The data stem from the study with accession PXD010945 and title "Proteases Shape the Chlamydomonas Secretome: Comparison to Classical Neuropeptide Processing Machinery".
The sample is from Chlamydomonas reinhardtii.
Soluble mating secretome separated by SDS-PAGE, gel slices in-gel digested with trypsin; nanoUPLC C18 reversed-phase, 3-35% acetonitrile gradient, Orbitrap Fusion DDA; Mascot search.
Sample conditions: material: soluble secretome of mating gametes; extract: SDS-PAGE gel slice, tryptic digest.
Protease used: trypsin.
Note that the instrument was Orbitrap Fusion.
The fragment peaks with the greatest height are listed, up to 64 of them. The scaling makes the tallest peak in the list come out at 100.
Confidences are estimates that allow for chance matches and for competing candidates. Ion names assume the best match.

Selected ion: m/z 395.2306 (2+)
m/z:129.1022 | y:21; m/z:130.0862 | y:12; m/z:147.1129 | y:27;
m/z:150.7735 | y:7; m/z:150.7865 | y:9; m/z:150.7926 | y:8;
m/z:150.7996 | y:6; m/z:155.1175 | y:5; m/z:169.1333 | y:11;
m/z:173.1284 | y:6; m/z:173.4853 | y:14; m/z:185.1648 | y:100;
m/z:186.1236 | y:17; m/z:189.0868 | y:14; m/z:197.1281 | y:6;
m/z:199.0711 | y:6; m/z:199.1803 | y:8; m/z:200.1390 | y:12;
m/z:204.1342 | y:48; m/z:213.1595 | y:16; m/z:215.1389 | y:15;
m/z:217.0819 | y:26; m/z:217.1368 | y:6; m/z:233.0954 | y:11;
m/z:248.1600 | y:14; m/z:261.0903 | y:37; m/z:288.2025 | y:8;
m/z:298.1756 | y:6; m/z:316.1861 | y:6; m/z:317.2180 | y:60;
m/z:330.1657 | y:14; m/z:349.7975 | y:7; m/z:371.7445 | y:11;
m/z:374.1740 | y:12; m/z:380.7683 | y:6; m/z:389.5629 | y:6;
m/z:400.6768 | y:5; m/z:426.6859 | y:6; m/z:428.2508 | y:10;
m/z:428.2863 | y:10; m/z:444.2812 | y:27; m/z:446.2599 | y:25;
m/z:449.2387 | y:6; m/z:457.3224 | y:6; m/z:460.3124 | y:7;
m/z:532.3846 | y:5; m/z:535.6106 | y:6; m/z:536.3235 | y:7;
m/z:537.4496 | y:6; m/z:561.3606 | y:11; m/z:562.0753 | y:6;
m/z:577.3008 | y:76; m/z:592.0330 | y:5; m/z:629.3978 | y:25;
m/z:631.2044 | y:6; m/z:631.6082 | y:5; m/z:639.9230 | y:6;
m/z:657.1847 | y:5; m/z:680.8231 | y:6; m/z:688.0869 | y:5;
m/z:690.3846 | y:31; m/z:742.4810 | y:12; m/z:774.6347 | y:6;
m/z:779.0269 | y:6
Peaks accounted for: y1 +K at 147.11 | y2 +G at 204.13 | y3 +L at 317.22 | y4 +E at 446.26 | y5 +M at 577.30 | y6 +I at 690.38 | b2 +VI at 213.16 | y1-H2O at 129.10 | y1-NH3 at 130.09 | y2-H2O at 186.12 | y4-H2O at 428.25 | a2 at 185.16 | internal ME-CO at 233.10 | internal ME at 261.09 | internal IME at 374.17
Matches:
1) VIMELGK: confident
Mods: none
Monoisotopic mass: 788.4466 Da
Precursor mass error: +0.0 ppm
Source protein: Uncharacterized protein (CHLRE_12g484200v5, A8JHU6)
Observed mass: 788.447 Da
Residues the ladder does not order: none